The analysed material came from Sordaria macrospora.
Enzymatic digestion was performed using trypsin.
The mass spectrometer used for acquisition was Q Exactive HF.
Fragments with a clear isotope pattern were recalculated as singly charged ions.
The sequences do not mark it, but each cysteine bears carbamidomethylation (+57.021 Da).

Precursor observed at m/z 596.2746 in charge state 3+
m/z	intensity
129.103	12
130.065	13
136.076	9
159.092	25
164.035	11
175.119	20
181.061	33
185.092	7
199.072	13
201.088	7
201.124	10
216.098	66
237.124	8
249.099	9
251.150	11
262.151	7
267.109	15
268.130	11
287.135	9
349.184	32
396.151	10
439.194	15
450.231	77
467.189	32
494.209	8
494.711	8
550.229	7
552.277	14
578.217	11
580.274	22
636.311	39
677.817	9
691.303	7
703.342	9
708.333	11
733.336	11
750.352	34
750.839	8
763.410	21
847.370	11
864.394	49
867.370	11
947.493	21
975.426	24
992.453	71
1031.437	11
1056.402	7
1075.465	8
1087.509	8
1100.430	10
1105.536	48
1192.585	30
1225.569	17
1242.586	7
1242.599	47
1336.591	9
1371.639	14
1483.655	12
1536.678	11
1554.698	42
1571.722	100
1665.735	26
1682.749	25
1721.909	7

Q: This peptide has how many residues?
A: 15 residues in total.

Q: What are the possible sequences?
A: SQAEEHLQNNWTSSR
Confidence in the match: very high
Competing matches: -

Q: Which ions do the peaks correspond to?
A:
y1 +R: 175.119
y2 +S: 262.151
y3 +S: 349.184
y4 +T: 450.231
y5 +W: 636.311
y6 +N: 750.352
y7 +N: 864.394
y8 +Q: 992.453
y9 +L: 1105.536
y10 +H: 1242.599
y11 +E: 1371.639
y12^2 +E: 750.839
y13 +A: 1571.722
b2 +SQ: 216.098
b3 +A: 287.135
y6-17: 733.336
y7-17: 847.370
y8-17: 975.426
y10-17: 1225.569
y11-17^2: 677.817
y12-17: 1483.655
y13-17: 1554.698
y14-17: 1682.749
b2-17: 199.072
AE internal: 201.088
EH-18 internal: 249.099
HL internal: 251.150
EH internal: 267.109
EEH internal: 396.151
AEEH internal: 467.189
immonium W: 159.092